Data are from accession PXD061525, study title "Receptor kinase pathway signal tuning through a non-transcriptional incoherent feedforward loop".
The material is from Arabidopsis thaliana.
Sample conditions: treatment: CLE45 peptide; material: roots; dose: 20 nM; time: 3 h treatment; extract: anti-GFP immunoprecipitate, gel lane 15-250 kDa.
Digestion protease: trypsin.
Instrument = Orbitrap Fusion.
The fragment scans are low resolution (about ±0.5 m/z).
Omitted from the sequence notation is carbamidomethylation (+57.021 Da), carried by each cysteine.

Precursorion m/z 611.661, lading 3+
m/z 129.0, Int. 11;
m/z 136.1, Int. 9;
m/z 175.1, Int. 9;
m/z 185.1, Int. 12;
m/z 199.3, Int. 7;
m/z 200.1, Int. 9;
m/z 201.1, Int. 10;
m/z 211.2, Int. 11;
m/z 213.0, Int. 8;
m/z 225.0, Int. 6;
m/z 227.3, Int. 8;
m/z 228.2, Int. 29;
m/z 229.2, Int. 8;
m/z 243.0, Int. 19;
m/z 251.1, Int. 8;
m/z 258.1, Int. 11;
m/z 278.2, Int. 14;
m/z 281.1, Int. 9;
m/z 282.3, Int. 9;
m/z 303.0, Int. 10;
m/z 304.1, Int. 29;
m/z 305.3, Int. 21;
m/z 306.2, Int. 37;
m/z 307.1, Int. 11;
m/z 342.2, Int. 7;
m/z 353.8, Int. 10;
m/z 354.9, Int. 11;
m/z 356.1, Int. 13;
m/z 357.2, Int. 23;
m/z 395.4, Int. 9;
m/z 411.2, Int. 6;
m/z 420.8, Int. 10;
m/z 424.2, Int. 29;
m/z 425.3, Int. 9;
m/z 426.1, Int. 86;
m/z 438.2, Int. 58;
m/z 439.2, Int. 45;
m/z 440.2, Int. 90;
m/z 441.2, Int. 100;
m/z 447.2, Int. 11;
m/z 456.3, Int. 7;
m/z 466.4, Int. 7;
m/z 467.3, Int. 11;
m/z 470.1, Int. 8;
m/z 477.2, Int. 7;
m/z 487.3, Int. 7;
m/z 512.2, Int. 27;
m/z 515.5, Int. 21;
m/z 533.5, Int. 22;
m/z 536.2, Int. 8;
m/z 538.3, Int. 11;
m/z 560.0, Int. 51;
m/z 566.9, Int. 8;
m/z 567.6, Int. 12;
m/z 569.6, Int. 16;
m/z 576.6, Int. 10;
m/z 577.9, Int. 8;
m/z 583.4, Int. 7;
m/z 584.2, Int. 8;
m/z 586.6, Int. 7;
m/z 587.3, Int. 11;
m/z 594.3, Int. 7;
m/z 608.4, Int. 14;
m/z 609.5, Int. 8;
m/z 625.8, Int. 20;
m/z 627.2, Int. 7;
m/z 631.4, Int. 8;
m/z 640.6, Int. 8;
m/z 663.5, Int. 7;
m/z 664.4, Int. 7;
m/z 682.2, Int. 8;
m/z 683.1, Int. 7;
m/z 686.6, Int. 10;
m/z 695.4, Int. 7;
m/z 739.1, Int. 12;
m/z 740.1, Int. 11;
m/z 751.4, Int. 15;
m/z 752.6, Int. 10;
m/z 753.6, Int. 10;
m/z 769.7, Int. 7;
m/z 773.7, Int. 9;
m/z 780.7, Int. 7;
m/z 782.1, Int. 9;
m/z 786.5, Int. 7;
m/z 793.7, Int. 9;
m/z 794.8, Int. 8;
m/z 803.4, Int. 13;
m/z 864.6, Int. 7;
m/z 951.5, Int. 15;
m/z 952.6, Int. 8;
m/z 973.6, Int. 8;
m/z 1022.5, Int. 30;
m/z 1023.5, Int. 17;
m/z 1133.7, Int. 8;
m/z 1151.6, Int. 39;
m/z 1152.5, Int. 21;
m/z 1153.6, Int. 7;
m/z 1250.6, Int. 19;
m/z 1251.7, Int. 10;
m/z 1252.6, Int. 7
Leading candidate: VQELIVEASLSKEEMK
Chance of being right: 99%
Also possible: none close
PTMs: none
Calculated mass: 1831.9601 Da
Explained intensity: 21%
Backbone bonds with an ion: 9 of 15
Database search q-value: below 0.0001
Order not shown by the fragments: V1-Q2, S9-L10, S11-K12, M15-K16
Labelled peaks:
200.1,a2
228.2,b2
278.2,y2
357.2,b3
536.2,y4
576.6,y10 2+ or b11-H2O 2+
583.4,b5
625.8,y11 2+
640.6,b12-H2O 2+
739.1,y13 2+
751.4,y6
803.4,y14 2+
951.5,y8
952.6,y8 M+1
1022.5,y9
1023.5,y9 M+1
1151.6,y10
1152.5,y10 M+1
1250.6,y11
1251.7,y11 M+1